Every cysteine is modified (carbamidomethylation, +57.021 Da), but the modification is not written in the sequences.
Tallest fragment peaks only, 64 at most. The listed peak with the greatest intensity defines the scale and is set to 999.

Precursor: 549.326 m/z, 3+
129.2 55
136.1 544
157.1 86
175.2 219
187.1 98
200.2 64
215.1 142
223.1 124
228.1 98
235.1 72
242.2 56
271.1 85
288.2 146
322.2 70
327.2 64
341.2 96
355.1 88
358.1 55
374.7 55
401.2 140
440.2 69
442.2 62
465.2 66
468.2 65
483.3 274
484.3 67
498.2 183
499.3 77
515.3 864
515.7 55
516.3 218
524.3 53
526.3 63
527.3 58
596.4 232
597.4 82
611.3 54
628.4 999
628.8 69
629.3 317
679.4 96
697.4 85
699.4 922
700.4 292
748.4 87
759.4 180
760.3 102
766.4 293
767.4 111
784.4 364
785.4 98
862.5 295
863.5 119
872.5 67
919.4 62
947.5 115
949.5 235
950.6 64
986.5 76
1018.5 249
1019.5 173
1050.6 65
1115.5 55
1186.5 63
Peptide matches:
1) KPSGLLTSYAINLLR (very strong)
Molecular formula: C75H128N20O21
Calculated mass: 1644.9563 Da
Explained intensity: 75%
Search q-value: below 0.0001
From protein: FCP1 homology domain-containing protein (Tery_3107, Q10ZT4)
Location: 95-109
Organism: Trichodesmium erythraeum
Residues whose order the peaks leave open: P2-L5
Annotated peaks: 136.1 Imm-Y, 157.1 y1-H2O or b3 2+, 175.2 y1, 242.2 b5 2+, 271.1 y2-NH3, 288.2 y2, 401.2 y3, 483.3 b5, 484.3 b5 M+1, 498.2 y4-NH3, 499.3 y4-NH3 M+1, 515.3 y4, 526.3 y9 2+, 596.4 b6, 597.4 b6 M+1, 611.3 y5-NH3, 628.4 y5, 679.4 b7-H2O, 697.4 b7, 699.4 y6, 700.4 y6 M+1, 759.4 y14 2+, 766.4 b8-H2O, 767.4 b8-H2O M+1, 784.4 b8, 785.4 b8 M+1, 862.5 y7, 863.5 y7 M+1, 947.5 b9, 949.5 y8, 950.6 y8 M+1, 1018.5 b10, 1019.5 b10 M+1, 1050.6 y9

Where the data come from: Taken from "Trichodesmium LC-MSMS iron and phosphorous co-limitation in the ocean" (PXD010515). Taxonomy: Trichodesmium erythraeum IMS101. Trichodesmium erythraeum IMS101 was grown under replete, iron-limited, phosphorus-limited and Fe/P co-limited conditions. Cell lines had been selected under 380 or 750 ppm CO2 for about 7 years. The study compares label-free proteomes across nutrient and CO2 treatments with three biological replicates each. Sample conditions: strain: IMS101. Peptides were generated by digestion with trypsin. The data come from Orbitrap Fusion. MS2 resolution: low (0.5 m/z tolerance).